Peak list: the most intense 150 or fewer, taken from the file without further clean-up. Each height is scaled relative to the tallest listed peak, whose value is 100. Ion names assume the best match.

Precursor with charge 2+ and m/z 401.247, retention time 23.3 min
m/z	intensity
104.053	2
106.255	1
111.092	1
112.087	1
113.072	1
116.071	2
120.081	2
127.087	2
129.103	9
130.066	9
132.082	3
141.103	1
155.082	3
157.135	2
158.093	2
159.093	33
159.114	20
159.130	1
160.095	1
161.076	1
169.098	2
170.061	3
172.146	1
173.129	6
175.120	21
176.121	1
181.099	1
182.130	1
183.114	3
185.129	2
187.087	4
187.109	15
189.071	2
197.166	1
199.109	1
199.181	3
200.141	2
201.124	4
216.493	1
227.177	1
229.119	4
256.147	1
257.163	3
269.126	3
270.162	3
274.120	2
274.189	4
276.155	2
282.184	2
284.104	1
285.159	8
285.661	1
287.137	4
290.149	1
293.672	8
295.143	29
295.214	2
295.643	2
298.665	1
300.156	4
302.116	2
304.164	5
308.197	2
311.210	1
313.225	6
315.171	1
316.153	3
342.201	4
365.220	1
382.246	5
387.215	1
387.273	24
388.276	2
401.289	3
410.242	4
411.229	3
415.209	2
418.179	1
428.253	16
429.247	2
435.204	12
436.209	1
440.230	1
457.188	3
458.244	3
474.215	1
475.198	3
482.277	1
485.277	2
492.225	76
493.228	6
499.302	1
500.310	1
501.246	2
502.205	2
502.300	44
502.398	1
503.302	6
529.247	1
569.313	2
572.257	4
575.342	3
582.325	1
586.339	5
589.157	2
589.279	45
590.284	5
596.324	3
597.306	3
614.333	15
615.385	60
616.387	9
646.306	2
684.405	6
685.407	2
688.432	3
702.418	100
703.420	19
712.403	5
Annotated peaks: 112.087 -> Imm-R-NH3 | 158.093 -> y1-NH3 | 159.114 -> a2 | 169.098 -> b2-H2O | 173.129 -> int(SL-CO) | 175.120 -> y1 | 176.121 -> y1 isotope | 183.114 -> int(SL-H2O) | 187.109 -> b2 | 201.124 -> int(SL) | 229.119 -> int(LD) | 257.163 -> y2-NH3 | 274.189 -> y2 | 282.184 -> b3-H2O | 308.197 -> y5++ | 316.153 -> int(SLD) | 387.273 -> y3 | 388.276 -> y3 isotope | 485.277 -> y4-NH3 | 502.300 -> y4 | 503.302 -> y4 isotope | 615.385 -> y5 | 616.387 -> y5 isotope | 684.405 -> y6-H2O | 685.407 -> y6-H2O isotope | 702.418 -> y6 | 703.420 -> y6 isotope
Top candidate: VSLDIVR (prob. 99%)
Mods: none; Formula: C35H64N10O11; Monoisotopic mass: 800.4756 Da; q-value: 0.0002; Protein: Protein-glutamate methylesterase/protein-glutamine glutaminase 2 (cheB2, P62637); Precursor neutral mass: 800.479 Da
Probably co-isolated: KALDWPGMER, charge 3, m/z 401.54; its peaks: 200.141 -> b2 | 304.164 -> y2 | 313.225 -> b3 | 428.253 -> b4 | 435.204 -> y3 | 492.225 -> y4 | 589.279 -> y5 | 614.333 -> b5

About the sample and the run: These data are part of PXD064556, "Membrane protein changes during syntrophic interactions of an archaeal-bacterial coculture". The study's record names Nitratidesulfovibrio vulgaris str. Hildenborough and Methanococcus maripaludis S2. Experimental condition: material: whole cells; medium: CCMA medium, anaerobic, 37 °C; time: stationary phase. Digestion enzyme: trypsin. Fragment spectra were generated by HCD and measured on Orbitrap Exploris 480.